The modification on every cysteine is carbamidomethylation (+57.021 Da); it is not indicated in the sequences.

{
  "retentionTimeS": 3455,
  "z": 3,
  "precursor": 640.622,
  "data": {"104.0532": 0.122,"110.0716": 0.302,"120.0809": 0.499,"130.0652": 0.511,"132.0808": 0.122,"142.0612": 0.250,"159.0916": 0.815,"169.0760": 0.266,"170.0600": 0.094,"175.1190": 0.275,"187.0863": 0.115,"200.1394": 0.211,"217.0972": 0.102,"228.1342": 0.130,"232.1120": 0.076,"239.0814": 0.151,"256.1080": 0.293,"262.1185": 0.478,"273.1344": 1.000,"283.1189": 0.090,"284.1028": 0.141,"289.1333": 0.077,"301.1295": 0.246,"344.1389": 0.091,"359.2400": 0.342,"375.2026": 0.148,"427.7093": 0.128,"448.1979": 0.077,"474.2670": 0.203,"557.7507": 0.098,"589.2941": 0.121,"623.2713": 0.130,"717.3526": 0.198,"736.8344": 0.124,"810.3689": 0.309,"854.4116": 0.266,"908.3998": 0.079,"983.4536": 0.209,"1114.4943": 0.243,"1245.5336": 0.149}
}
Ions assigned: a2 = 273.1344 | W immonium = 159.0916 | F immonium = 120.0809 | int FN = 262.1185 | y3 = 359.2400 | y13++ = 810.3689 | H immonium = 110.0716 | y1 = 175.1190 | y7 = 854.4116 | b2 = 301.1295 | y9 = 1114.4943 | int NL-CO = 200.1394 | y8 = 983.4536 | y4 = 474.2670 | y6 = 717.3526 | y10 = 1245.5336 | int FNL = 375.2026 | b2-NH3 = 284.1028 | int NL = 228.1342 | y10++ = 623.2713 | y7++ = 427.7093 | y12++ = 736.8344 | M immonium = 104.0532 | y5 = 589.2941 | y9++ = 557.7507 | b2-H2O = 283.1189 | b3 = 448.1979
Matches:
  NWFNLMMEHQDDLAR, probability 98%
Modifications: none | Molecular formula: C83H122N24O25S2 | Explained intensity: 76% | Cleavages seen: 11 of 14 | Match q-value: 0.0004 | Source protein: Succinate-semialdehyde dehydrogenase [NADP(+)] GabD (gabD, P25526) | Position in protein: 78-92 | Observed mass: 1918.844 Da

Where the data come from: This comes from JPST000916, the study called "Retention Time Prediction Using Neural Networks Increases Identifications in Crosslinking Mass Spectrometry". The biological source of the sample is Escherichia coli. Conditions of this sample: strain: K-12 BW25113; material: cell lysate (soluble high molecular weight proteome); treatment: crosslinked with disuccinimidyl suberate; extract: SEC fractions pooled, SCX and hSAX fractionation; fraction: SCX 18, hSAX 10. Peptides were generated by digestion with trypsin. Instrument: Q Exactive.